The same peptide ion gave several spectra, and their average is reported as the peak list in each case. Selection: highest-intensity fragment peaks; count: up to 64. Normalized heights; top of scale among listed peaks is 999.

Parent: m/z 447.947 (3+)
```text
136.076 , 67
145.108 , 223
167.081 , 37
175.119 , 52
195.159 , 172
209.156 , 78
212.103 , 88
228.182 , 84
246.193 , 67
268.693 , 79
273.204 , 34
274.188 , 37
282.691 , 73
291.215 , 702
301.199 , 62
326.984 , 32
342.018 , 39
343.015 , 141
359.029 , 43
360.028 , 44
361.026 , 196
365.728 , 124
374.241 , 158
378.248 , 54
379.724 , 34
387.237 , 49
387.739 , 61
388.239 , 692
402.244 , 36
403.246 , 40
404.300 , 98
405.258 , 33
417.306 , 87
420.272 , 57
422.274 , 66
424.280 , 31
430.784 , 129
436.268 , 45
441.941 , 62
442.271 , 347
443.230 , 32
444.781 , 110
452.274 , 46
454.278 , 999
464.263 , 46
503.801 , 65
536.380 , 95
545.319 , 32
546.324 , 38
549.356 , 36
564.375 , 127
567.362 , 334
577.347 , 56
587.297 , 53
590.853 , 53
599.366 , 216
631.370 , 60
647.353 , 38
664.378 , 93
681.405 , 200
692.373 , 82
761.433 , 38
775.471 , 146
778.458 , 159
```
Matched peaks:
454.278,y2
291.215,y1
388.239,b4^2+
442.271,precursor-NH3^3+
567.362,y3
145.108,tag ion
681.405,y4
778.458,y5
775.471,b4
564.375,b2
444.781,b5^2+
536.380,a2
664.378,y4-NH3
212.103,int(PN)
417.306,b1
209.156,b1^2+
282.691,b2^2+
136.076,imm. Y
441.941,precursor-H2O^3+
436.268,b5-NH3^2+
761.433,y5-NH3
274.188,y1-NH3
549.356,y3-H2O
379.724,b4-NH3^2+
273.204,y1-H2O
Hits:
* [iTRAQ4plex]-K[iTRAQ4plex]FPNLYK[iTRAQ4plex]: 99%
Chemical formula: C57[13C]9H104N13[15N]3O13; Calculated mass: 1340.8182 Da; Order not fixed by the main ion series: none

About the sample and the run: Material from Plasmodium falciparum was analysed. Peptides were fragmented with HCD.